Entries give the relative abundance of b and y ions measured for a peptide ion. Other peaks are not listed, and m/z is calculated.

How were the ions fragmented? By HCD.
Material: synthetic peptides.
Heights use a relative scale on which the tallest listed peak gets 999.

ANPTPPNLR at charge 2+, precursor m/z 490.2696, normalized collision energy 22
794.452 230 [y7],
697.399 30 [y6],
596.352 360 [y5],
499.299 20 [y4],
454.751 20 [y8²⁺],
397.730 999 [y7²⁺],
384.188 60 [b4],
298.679 180 [y5²⁺],
186.087 110 [b2]

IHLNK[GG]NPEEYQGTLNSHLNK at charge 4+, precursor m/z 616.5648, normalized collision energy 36
1403.691 50 [y12],
1274.649 40 [y11],
1111.585 100 [y10],
983.527 509 [y9],
926.505 130 [y8],
834.458 270 [b6],
825.458 310 [y7],
815.397 100 [y14²⁺],
720.415 290 [b5],
712.374 490 [y6],
702.349 40 [y12²⁺],
676.833 40 [b10²⁺],
598.331 270 [y5],
595.302 60 [b9²⁺],
530.780 40 [b8²⁺],
511.299 210 [y4],
492.267 70 [y9²⁺],
478.277 170 [b4],
413.233 70 [y7²⁺],
374.240 200 [y3],
364.234 300 [b3],
360.711 80 [b5²⁺],
356.690 50 [y6²⁺],
261.156 380 [y2],
251.150 999 [b2],
147.113 200 [y1],
131.081 60 [y2²⁺]

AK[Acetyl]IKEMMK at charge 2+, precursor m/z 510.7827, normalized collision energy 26
874.453 50 [b7],
779.415 999 [y6],
743.412 40 [b6],
666.331 40 [y5],
612.372 20 [b5],
475.264 40 [y7²⁺],
409.194 20 [y3],
390.211 440 [y6²⁺],
355.234 20 [b3],
278.153 20 [y2],
242.150 130 [b2],
147.113 60 [y1]

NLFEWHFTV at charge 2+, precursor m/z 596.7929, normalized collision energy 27
974.452 40 [b7],
965.452 999 [y7],
827.383 30 [b6],
818.383 250 [y6],
689.341 160 [y5],
503.261 110 [y4],
483.229 30 [y7²⁺],
375.203 150 [b3],
228.134 430 [b2],
219.134 50 [y2],
118.086 50 [y1]

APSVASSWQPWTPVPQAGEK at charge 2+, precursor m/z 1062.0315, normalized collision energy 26
1768.865 20 [y16],
1697.828 60 [y15],
1610.796 50 [y14],
1523.764 80 [y13],
1494.738 120 [b14],
1337.685 120 [y12],
1298.616 90 [b12],
1209.626 999 [y11],
1197.569 60 [b11],
1112.573 50 [y10],
1026.513 30 [y19²⁺],
1011.489 20 [b10],
926.494 150 [y9],
914.437 460 [b9],
825.446 380 [y8],
786.378 70 [b8],
629.325 569 [y6],
600.299 50 [b7],
513.267 40 [b6],
426.235 80 [b5],
404.214 40 [y4],
355.198 90 [b4],
333.177 60 [y3],
256.129 30 [b3],
169.097 10 [b2],
147.113 20 [y1]

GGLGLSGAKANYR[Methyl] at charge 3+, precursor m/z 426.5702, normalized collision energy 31
880.464 230 [y8],
793.432 150 [y7],
736.410 80 [y6],
665.373 200 [y5],
582.330 90 [y11²⁺],
537.278 430 [y4],
525.788 999 [y10²⁺],
497.277 170 [y9²⁺],
466.241 120 [y3],
440.735 759 [y8²⁺],
397.219 190 [y7²⁺],
368.709 60 [y6²⁺],
352.198 20 [y2],
333.190 110 [y5²⁺],
285.156 40 [b4],
228.134 60 [b3],
189.135 60 [y1],
115.050 50 [b2]

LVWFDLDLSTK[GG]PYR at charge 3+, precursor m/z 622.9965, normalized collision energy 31
1321.675 460 [y10],
1206.648 150 [y9],
1093.564 470 [y8],
978.537 460 [y7],
865.453 919 [y6],
827.915 470 [y12²⁺],
778.421 609 [y5],
734.875 210 [y11²⁺],
677.373 250 [y4],
603.828 180 [y9²⁺],
435.235 999 [y3],
399.239 160 [b3],
389.714 150 [y5²⁺],
213.160 539 [b2],
175.119 240 [y1]

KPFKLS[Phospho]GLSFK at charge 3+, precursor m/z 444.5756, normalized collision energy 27
1106.565 50 [y9],
959.496 160 [y8],
831.401 70 [y7],
718.317 70 [y6],
602.312 999 [y10²⁺],
593.307 80 [b10²⁺],
551.319 130 [y5],
494.297 40 [y4],
480.252 70 [y8²⁺],
381.213 150 [y3],
373.223 120 [b3],
307.705 40 [b5²⁺],
294.181 110 [y2],
226.155 50 [b2],
147.113 320 [y1]

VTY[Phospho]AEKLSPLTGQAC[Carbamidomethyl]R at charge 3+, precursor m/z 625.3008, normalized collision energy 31
1230.662 20 [y11],
1102.567 100 [y10],
989.483 270 [y9],
972.444 120 [b8],
902.451 509 [y8],
887.913 280 [y15²⁺],
885.412 80 [b7],
837.389 380 [y14²⁺],
805.398 210 [y7],
772.328 120 [b6],
715.875 70 [y13²⁺],
692.314 999 [y6],
680.356 50 [y12²⁺],
644.233 130 [b5],
642.318 10 [b11²⁺],
615.835 90 [y11²⁺],
591.794 20 [b10²⁺],
591.267 679 [y5],
535.252 110 [b9²⁺],
534.245 120 [y4],
515.190 80 [b4],
495.245 50 [y9²⁺],
486.726 60 [b8²⁺],
451.729 320 [y8²⁺],
444.153 50 [b3],
443.210 60 [b7²⁺],
406.187 130 [y3],
346.661 50 [y6²⁺],
335.150 60 [y2],
267.626 20 [y4²⁺],
201.123 240 [b2],
175.119 80 [y1]

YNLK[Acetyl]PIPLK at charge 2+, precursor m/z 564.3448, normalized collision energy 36
964.619 70 [y8],
850.576 120 [y7],
737.492 200 [y6],
567.386 430 [y5],
561.303 50 [b4],
470.334 40 [y4],
391.198 90 [b3],
369.250 20 [y6²⁺],
357.250 999 [y3],
284.197 240 [y5²⁺],
278.114 350 [b2],
260.197 90 [y2],
147.113 230 [y1]